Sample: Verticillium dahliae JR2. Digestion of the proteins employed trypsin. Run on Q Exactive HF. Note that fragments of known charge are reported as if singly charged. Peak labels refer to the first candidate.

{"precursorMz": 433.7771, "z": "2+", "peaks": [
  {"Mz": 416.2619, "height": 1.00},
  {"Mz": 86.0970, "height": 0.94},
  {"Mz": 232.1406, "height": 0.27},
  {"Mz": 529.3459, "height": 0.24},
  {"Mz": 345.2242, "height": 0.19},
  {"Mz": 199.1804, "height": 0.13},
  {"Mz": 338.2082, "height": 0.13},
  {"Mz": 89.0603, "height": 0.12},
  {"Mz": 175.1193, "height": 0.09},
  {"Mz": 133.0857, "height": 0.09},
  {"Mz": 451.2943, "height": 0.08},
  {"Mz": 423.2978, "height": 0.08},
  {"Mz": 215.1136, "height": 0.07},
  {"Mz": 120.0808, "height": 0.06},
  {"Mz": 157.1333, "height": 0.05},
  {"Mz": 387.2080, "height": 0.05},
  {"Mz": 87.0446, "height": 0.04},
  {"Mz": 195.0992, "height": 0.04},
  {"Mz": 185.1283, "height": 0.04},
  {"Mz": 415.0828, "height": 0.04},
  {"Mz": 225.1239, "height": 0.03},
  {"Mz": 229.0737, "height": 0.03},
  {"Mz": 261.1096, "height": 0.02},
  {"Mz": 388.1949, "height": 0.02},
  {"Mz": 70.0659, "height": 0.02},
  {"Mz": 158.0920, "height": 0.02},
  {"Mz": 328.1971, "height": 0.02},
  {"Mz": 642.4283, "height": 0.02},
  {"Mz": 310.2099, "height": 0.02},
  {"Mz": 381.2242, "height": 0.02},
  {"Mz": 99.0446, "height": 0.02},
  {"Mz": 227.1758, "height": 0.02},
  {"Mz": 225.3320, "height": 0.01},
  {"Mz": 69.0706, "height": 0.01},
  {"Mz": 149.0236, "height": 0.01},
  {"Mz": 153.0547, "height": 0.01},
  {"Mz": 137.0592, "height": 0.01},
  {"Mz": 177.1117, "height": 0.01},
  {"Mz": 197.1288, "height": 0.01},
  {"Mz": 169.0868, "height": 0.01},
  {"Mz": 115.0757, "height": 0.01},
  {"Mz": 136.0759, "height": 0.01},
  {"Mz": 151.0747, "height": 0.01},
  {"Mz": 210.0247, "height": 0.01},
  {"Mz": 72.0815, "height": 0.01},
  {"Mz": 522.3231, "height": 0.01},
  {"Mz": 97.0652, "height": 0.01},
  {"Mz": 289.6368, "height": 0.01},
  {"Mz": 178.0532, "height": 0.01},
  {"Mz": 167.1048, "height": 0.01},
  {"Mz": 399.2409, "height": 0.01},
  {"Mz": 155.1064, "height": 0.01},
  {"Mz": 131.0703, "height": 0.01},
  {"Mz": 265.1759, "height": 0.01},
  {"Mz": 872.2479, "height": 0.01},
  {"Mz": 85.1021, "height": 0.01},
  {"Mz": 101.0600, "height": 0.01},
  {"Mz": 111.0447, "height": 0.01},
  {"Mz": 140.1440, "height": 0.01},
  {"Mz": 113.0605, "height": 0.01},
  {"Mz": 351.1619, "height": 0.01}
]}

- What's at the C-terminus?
  It is arginine (R).

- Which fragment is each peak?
  175.12	y1+
232.14	y2+
345.22	y3+
416.26	y4+
529.35	y5+
265.18	y5++
642.43	y6+
225.12	b2+
338.21	b3+
451.29	b4+
522.32	b5+
158.09	y1-NH3+
215.11	y2-NH3+
328.20	y3-NH3+
197.13	a2+
310.21	a3+
423.30	a4+
157.13	internal IA-CO
185.13	internal IA
199.18	internal LL-CO
227.18	internal LL
86.10	imm L/I

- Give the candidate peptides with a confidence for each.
  [Gln->pyro-Glu]-QLLIAIGR (99%)

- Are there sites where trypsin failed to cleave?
  The peptide contains none.

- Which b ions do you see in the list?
  b2, b3, b4 and b5.

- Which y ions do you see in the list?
  y1, y2, y3, y4, y5 and y6.